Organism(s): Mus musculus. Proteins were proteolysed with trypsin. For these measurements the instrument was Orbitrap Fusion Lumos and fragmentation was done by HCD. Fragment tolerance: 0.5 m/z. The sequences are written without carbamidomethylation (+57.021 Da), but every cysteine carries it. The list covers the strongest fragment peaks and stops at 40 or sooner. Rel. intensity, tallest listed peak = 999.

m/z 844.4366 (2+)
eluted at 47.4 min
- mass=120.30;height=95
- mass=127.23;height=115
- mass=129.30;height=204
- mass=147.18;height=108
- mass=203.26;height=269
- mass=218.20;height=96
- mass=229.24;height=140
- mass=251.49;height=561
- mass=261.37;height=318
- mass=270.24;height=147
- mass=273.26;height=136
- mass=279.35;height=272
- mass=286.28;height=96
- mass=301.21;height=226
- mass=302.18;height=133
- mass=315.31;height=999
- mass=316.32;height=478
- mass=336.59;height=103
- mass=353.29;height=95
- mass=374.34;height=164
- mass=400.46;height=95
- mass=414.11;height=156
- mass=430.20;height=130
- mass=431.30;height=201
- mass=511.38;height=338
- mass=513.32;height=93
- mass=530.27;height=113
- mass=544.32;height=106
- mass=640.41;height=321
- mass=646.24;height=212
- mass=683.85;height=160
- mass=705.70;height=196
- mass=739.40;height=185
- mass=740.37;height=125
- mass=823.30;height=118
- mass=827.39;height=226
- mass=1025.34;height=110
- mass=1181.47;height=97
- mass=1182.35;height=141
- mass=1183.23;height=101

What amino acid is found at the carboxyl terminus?
Lysine, i.e. K.

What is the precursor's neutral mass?
1686.859 Da; that is (m/z − 1.00728) times 2.

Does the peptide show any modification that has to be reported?
Affirmative: carbamylation on K4.

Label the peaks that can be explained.
y1-H2O = 129.30, y1 = 147.18, a2 = 251.49, y2 = 261.37, b2 = 279.35, y3 = 374.34, y4 = 511.38, y9++ = 513.32, y5 = 640.41, b6-NH3 = 646.24, y6 = 739.40, y11 = 1181.47

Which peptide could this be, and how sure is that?
FMGK[Carbamyl]GVSQAVEHINK
Assignment confidence: 0.90

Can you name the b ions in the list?
b2.